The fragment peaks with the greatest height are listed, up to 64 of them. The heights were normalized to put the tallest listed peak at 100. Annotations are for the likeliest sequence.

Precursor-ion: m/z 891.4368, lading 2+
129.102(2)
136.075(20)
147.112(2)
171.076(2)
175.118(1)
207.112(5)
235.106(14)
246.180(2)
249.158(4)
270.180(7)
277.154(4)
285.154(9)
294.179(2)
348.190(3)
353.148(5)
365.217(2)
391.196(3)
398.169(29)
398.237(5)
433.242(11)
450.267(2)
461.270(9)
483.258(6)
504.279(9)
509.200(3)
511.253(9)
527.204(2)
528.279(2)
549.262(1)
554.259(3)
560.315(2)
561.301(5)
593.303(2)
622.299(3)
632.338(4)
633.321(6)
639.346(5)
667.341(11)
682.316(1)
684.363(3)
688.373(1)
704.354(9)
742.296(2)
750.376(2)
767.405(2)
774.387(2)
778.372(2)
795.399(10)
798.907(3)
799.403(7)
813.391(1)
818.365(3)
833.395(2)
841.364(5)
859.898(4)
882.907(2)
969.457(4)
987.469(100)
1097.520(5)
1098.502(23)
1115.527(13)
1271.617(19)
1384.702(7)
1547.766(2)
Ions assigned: y1-H2O 129.10, Imm-Y 136.08, y1 147.11, a2 207.11, b2 235.11, y2 246.18, int(YL-CO) 249.16, int(LK[+27.9949]) 270.18, int(YL) 277.15, int(K[+27.9949]Q) 285.15, int(AYL) 348.19, b3 398.17, int(LK[+27.9949]Q) 398.24, int(YLK[+27.9949]) 433.24, y4 461.27, a4 483.26, int(AYLK[+27.9949]) 504.28, b4 511.25, int(PGEAGD) 527.20, y11-H2O^2+ 549.26, int(YLK[+27.9949]Q) 561.30, y6 633.32, a5 639.35, b5 667.34, y7 704.35, a6 767.41, y14^2+ 774.39, b6-NH3 778.37, b6 795.40, y8 833.40, y10-H2O 969.46, y10 987.47, y11-H2O 1097.52, y11-NH3 1098.50, y11 1115.53, y12 1271.62, y13 1384.70, y14 1547.77
Call: YAYLK[+27.9949]QPGEAGDSQVK
Probability: 90%
Other contenders: none found
Modified residues: formylation on K5 | Molecular formula: C79H120N20O27 | Bond coverage: 11 of 15 | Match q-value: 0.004 | Neutral mass: 1780.859 Da

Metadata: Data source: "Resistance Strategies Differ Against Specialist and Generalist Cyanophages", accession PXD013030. The sample: organism: Synechococcus; treatment: cyanophage infection. Digestion: trypsin. Instrument used: Q Exactive. Fragmentation used: HCD.